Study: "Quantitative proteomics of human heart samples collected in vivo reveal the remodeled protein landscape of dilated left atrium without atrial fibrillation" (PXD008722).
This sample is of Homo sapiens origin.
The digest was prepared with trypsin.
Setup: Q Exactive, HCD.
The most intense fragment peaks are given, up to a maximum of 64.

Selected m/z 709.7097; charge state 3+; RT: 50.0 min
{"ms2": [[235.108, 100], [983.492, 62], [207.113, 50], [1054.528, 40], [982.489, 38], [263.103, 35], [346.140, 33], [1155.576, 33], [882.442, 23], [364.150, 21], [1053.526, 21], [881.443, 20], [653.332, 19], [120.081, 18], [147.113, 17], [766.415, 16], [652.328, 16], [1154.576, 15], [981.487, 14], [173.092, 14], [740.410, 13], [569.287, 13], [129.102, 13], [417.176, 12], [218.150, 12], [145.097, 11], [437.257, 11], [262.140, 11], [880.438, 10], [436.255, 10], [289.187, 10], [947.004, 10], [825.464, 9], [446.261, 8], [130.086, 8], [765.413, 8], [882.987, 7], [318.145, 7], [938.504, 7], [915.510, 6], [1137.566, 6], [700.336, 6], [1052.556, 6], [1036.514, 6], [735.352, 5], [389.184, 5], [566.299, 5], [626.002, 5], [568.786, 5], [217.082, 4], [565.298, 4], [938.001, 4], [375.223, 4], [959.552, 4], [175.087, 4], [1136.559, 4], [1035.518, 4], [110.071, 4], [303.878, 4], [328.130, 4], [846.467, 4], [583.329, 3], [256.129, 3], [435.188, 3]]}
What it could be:
1) SFENGIGKELHEQLVALDK, 0.99
Mods: none
Molecular formula: C94H151N25O31
Calculated monoisotopic mass: 2126.1008 Da
Backbone bonds with an ion: 11 of 18
Organism: Homo sapiens
Neutral mass: 2126.107 Da
Stretches of unproven order: S1-F2, G5-I6, G7-E9, L10-H11, E12-Q13, L14-V15
Annotated peaks: H immonium at 110.071, F immonium at 120.081, y1-H2O at 129.102, y1-NH3 at 130.086, y1 at 147.113, a2 at 207.113, b2 at 235.108, y2 at 262.140, b3-H2O at 346.140, b3 at 364.150, y3 at 375.223, y4 at 446.261, y10++ at 583.329, b13++ at 735.352, y13++ at 740.410, y15++ at 825.464, y8 at 915.510, y17-H2O++ at 938.001, y17-H2O++ 13C at 938.504, y17++ at 947.004, b18-NH3++ at 982.489
Probably co-isolated: DFTATDLSEFAAK, 2+, precursor 708.34. Ions: y2 at 218.150, b2 at 263.103, y3 at 289.187, b4 at 435.188, y4 at 436.255, y5 at 565.298, y6 at 652.328, y7 at 765.413, y8 at 880.438, y9 at 981.487